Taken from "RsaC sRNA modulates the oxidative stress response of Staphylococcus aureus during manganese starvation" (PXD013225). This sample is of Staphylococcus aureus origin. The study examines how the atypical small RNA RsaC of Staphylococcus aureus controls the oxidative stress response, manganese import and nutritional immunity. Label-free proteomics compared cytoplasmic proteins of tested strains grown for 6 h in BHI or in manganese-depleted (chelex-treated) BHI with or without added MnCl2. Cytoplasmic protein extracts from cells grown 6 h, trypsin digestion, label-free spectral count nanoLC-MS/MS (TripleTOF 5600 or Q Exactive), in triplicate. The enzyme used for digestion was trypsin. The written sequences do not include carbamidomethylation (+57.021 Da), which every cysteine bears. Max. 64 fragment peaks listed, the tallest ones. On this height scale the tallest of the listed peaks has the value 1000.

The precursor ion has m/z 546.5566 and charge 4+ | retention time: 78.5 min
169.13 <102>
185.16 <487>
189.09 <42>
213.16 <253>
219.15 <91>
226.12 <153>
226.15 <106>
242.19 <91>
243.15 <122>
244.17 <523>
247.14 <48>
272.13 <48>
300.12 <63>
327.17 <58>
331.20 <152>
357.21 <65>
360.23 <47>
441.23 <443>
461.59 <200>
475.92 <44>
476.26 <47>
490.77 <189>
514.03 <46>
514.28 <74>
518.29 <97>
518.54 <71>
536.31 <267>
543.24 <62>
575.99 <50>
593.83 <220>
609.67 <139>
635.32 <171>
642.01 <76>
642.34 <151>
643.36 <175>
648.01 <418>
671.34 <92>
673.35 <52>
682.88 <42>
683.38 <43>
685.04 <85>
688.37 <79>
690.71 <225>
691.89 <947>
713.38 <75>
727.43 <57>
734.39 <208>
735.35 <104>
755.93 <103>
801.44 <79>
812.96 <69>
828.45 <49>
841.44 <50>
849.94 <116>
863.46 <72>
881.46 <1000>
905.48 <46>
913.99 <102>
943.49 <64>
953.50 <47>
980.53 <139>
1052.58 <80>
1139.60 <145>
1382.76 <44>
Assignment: IKDTTNKPVDTSRPTVVSPK
Confidence in the match: 0.99
Not ruled out: n/a
Monoisotopic mass: 2182.1957 Da
Error: +0.7 ppm
Bond coverage: 13 of 19
Identified fragments: 189.09 = internal TS, 226.15 = y2-H2O, 242.19 = b2, 243.15 = internal NK, 244.17 = y2, 331.20 = y3, 357.21 = b3, 441.23 = b4-NH3, 461.59 = y13^3+, 518.29 = y19^4+, 518.54 = y19^4+ 13C, 536.31 = y10^2+, 575.99 = y16^3+, 593.83 = y11^2+, 609.67 = y17^3+, 643.36 = y12^2+, 648.01 = y18^3+, 673.35 = b6, 682.88 = y13-H2O^2+, 683.38 = y13-NH3^2+, 690.71 = y19^3+, 691.89 = y13^2+, 727.43 = y7, 755.93 = y14^2+, 801.44 = b7, 812.96 = y15^2+, 905.48 = y17-NH3^2+, 1382.76 = y13